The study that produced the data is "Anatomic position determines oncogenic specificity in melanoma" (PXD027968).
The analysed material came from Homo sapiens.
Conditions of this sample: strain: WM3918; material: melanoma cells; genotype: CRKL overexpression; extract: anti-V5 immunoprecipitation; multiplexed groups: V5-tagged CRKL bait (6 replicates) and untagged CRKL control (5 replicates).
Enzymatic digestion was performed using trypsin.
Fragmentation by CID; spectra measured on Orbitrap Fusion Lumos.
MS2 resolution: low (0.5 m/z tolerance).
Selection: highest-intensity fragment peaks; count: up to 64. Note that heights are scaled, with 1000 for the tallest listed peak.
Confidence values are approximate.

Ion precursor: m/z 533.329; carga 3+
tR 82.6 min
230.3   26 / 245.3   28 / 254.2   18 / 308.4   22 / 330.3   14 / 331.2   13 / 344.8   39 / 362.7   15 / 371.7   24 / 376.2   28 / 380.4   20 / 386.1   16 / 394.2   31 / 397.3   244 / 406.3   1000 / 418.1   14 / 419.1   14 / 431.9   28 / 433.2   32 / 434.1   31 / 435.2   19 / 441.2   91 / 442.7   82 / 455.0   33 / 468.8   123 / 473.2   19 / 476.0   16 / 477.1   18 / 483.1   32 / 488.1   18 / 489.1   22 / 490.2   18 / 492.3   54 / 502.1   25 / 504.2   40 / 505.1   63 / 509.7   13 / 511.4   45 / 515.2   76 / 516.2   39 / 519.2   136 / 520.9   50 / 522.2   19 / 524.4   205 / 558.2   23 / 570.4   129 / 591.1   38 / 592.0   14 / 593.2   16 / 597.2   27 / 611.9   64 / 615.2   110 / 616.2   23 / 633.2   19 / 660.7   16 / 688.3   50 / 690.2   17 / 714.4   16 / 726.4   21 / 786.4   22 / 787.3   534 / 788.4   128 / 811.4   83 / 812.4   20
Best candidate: unknown
Neutral mass: 1596.965 Da